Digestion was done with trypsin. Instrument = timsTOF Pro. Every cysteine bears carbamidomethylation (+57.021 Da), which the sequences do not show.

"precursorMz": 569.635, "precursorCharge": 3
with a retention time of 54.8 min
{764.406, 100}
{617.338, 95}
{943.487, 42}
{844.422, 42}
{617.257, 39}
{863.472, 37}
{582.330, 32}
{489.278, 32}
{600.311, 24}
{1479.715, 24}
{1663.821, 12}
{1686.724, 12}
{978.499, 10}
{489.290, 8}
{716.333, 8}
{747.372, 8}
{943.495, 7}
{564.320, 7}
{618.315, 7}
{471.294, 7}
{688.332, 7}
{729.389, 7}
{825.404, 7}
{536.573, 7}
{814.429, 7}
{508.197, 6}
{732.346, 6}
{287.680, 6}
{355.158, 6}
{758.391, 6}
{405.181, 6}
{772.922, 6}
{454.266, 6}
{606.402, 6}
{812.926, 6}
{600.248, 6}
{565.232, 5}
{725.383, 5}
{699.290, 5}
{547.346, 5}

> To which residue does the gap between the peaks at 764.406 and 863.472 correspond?
Peak-to-peak difference 99.066; matches valine (V), residue mass 99.068.

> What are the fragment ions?
y6 764.406 | y5 617.338 | b8 943.487 | b7 844.422 | int. PEQFD 617.257 | y7 863.472 | b5 582.330 | y4 489.278 | y5-NH3 600.311 | y12 1479.715 | y8 978.499 | y6-NH3 747.372 | y10-H2O++ 618.315 | b6 729.389 | b4 454.266

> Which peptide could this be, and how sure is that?
KVPEQFDVFQNSIR, 99%